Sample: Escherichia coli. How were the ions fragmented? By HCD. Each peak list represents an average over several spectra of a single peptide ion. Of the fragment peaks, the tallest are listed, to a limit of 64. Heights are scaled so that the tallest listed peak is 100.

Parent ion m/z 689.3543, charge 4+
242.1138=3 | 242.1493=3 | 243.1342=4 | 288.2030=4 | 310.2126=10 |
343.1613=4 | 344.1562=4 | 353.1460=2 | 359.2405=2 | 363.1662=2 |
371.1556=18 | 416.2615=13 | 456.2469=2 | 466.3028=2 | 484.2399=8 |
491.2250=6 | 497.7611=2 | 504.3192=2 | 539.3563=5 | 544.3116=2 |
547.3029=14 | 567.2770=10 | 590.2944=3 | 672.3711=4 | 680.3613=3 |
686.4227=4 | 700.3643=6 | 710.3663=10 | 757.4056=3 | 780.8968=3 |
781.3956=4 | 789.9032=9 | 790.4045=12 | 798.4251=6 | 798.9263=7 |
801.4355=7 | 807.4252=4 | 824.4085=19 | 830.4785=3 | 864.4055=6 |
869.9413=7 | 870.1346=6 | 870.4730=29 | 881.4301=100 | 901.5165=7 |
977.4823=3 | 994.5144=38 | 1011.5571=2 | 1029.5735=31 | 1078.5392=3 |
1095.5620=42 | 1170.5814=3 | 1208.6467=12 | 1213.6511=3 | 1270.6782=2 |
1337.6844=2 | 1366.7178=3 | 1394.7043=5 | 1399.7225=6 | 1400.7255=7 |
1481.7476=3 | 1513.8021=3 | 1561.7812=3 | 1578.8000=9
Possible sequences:
* M(ox)TKPIVFSGAQPSGELTIGNYMGALR (prob. 99%)
Mods: oxidation on M1 | Chemical formula: C121H196N32O37S2 | Intensity explained: 65% | Protein: Tryptophan--tRNA ligase (trpS, P00954) | Position in protein: 1-26 | Organism: Escherichia coli
Peak labels: y8 at 881.4301, y10 at 1095.5620, y9 at 994.5144, y7 at 824.4085, int PSGE at 371.1556, y5 at 547.3029, y4 at 416.2615, y15++ M+1 at 790.4045, y11 at 1208.6467, y6 at 710.3663, int PIV at 310.2126, y15++ at 789.9032, y15 at 1578.8000, int PSGEL at 484.2399, y8-NH3 at 864.4055, y13 at 1394.7043, int SGAQ at 344.1562, int EL at 243.1342, y2 at 288.2030, y15-NH3++ at 781.3956, y14 at 1481.7476, y10-NH3 at 1078.5392, int GAL at 242.1493, y15-NH3 at 1561.7812, int PSG at 242.1138, y15-H2O++ at 780.8968, int FSGA at 363.1662, int PIVFS at 544.3116, y9++ at 497.7611, y3 at 359.2405, y12 at 1337.6844